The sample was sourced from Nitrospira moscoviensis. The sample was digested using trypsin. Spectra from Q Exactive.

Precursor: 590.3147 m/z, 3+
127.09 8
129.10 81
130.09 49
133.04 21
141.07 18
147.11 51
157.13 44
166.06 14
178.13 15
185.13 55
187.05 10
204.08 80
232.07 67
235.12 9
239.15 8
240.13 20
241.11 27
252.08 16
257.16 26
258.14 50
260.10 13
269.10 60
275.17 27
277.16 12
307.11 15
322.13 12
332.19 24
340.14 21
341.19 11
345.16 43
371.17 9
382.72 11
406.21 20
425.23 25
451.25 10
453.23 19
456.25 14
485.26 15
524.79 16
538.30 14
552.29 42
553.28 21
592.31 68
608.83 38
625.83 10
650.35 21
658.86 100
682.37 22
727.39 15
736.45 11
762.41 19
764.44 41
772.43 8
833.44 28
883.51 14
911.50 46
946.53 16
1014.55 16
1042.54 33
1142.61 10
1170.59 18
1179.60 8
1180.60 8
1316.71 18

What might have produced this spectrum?
#1 IAMHPSRPNVLFMQK: confident

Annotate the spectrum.
658.86 y11^2 | 129.10 y1-H2O | 185.13 b2 | 147.11 y1 | 258.14 y2-NH3 | 130.09 y1-NH3 | 157.13 a2 | 552.29 b10^2 | 608.83 b11^2 | 275.17 y2 | 257.16 y2-H2O | 425.23 a4 | 682.37 b12^2 | 650.35 y11-NH3^2 | 553.28 y4 | 340.14 internal-AMH | 406.21 y3 | 453.23 b4 | 1316.71 y11 | 727.39 y12^2 | 485.26 y12^3 | 341.19 internal-PSR